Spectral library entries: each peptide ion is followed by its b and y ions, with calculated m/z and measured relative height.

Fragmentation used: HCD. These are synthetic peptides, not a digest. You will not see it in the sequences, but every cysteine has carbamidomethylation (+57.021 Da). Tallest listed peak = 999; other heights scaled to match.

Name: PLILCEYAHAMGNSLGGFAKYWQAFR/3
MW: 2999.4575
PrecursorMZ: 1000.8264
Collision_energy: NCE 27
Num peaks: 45
175.119 161 y1
211.144 999 b2
322.187 54 y2
324.228 784 b3
393.224 86 y3
437.312 269 b4
499.764 64 y7²⁺
521.283 54 y4
535.283 43 y8²⁺
584.795 54 b10²⁺
597.343 86 b5
637.327 86 y10²⁺
665.838 107 y11²⁺
707.362 172 y5
726.385 118 b6
735.847 43 b13²⁺
765.896 32 y13²⁺
779.363 97 b14²⁺
835.905 32 b15²⁺
851.428 150 y15²⁺
870.426 398 y6
889.449 75 b7
892.927 54 b17²⁺
916.949 172 y16²⁺
952.467 247 y17²⁺
960.486 150 b8
998.521 193 y7
1020.997 279 y18²⁺
1056.515 236 y19²⁺
1069.558 204 y8
1097.545 140 b9
1138.047 161 y20²⁺
1168.582 129 b10
1202.568 193 y21²⁺
1216.626 75 y9
1273.648 86 y10
1282.583 398 y22²⁺
1299.622 107 b11
1330.669 333 y11
1339.126 290 y23²⁺
1340.146 945 b24²⁺
1395.668 54 y24²⁺
1443.753 75 y12
1470.687 43 b13
1701.850 43 y15

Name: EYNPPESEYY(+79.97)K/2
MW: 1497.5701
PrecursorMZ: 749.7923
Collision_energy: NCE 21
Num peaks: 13
147.113 20 y1
293.113 140 b2
390.142 80 y2
407.156 320 b3
498.192 10 y7²⁺
546.718 999 y8²⁺
553.206 40 y3
603.739 380 y9²⁺
769.280 70 y5
898.323 10 y6
995.376 180 y7
1092.429 839 y8
1206.471 90 y9

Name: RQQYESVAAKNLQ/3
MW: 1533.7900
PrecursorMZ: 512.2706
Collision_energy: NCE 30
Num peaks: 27
147.076 300 y1
207.116 40 b3²⁺
260.160 30 y2
285.167 80 b2
288.648 40 b4²⁺
322.690 70 y6²⁺
353.169 90 b5²⁺
372.224 20 y7²⁺
374.203 40 y3
396.685 130 b6²⁺
413.226 509 b3
481.738 20 b8²⁺
502.298 250 y4
573.336 509 y5
576.289 360 b4
581.304 20 b10²⁺
638.326 90 b11²⁺
644.373 999 y6
694.868 70 b12²⁺
705.331 400 b5
743.441 80 y7
792.363 639 b6
830.473 140 y8
891.432 220 b7
959.516 10 y9
962.469 50 b8
1033.506 50 b9

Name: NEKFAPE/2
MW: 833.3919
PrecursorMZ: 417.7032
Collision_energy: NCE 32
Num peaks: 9
148.060 80 y1
244.093 80 b2
245.113 999 y2
316.150 70 y3
372.188 40 b3
519.256 120 b4
590.293 240 b5
591.314 150 y5
720.356 10 y6

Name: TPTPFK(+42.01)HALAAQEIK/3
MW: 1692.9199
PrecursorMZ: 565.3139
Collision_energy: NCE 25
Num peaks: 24
147.113 50 y1
199.108 200 b2
260.197 100 y2
300.155 80 b3
426.224 120 b7²⁺
461.743 170 b8²⁺
490.780 30 y9²⁺
517.298 20 y4
518.285 70 b9²⁺
553.803 50 b10²⁺
575.833 30 y10²⁺
588.335 60 y5
589.322 20 b11²⁺
649.367 80 y11²⁺
653.351 50 b12²⁺
659.372 160 y6
697.893 999 y12²⁺
717.872 180 b13²⁺
748.417 579 y13²⁺
772.456 130 y7
796.943 100 y14²⁺
843.493 100 y8
851.441 20 b7
980.552 40 y9

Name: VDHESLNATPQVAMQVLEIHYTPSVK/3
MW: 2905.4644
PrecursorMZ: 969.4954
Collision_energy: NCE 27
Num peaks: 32
147.113 20 y1
352.162 30 b3
430.266 40 y4
481.204 30 b4
531.314 30 y5
593.827 10 y10²⁺
596.783 10 b11²⁺
646.318 10 b12²⁺
681.320 30 b6
681.836 20 b13²⁺
694.377 20 y6
795.363 20 b7
811.386 20 b15²⁺
831.436 40 y7
860.920 10 b16²⁺
866.400 30 b8
944.520 30 y8
967.448 60 b9
970.519 999 y17²⁺
1021.043 10 y18²⁺
1038.525 10 b19²⁺
1056.562 10 y19²⁺
1073.563 20 y9
1113.583 20 y20²⁺
1186.647 40 y10
1192.559 10 b11
1213.641 20 y22²⁺
1285.715 30 y11
1291.628 10 b12
1413.774 20 y12
1544.814 20 y13
1615.851 10 y14

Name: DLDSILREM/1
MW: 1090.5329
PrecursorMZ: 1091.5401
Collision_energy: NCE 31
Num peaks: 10
229.118 60 b2
344.145 30 b3
431.177 140 b4
435.202 60 y3
544.261 60 b5
748.402 999 y6
813.446 110 b7
863.429 40 y7
942.489 60 b8
976.513 539 y8

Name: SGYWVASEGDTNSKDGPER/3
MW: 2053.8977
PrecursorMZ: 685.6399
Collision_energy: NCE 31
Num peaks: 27
145.061 20 b2
175.119 100 y1
308.124 180 b3
401.214 20 y3
451.720 20 y8²⁺
458.236 350 y4
494.203 170 b4
502.244 90 y9²⁺
559.757 30 y10²⁺
573.263 120 y5
588.268 210 y11²⁺
593.272 80 b5
652.789 160 y12²⁺
664.309 30 b6
696.305 500 y13²⁺
701.358 50 y6
731.824 999 y14²⁺
781.358 480 y15²⁺
788.390 80 y7
874.398 180 y16²⁺
902.433 70 y8
1003.480 100 y9
1118.507 30 y10
1175.529 110 y11
1304.571 40 y12
1391.603 40 y13
1462.641 30 y14

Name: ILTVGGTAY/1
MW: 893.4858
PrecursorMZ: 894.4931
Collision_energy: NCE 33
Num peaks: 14
182.081 109 y1
227.175 890 b2
253.118 297 y2
328.223 999 b3
354.166 78 y3
411.187 16 y4
427.292 47 b4
468.209 94 y5
484.313 47 b5
541.334 31 b6
567.277 94 y6
642.382 31 b7
668.325 47 y7
713.419 16 b8

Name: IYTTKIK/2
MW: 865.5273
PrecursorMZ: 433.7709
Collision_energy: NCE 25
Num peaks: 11
147.113 110 y1
260.197 30 y2
277.155 230 b2
295.697 10 y5²⁺
377.229 90 y6²⁺
378.202 20 b3
388.292 30 y3
489.340 80 y4
590.387 999 y5
607.345 40 b5
753.451 420 y6

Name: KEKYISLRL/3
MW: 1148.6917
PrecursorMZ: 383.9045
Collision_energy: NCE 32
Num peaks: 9
258.145 60 b2
288.203 110 y2
386.240 30 b3
401.287 150 y3
446.784 10 y7²⁺
488.319 999 y4
549.303 30 b4
601.403 180 y5
764.466 130 y6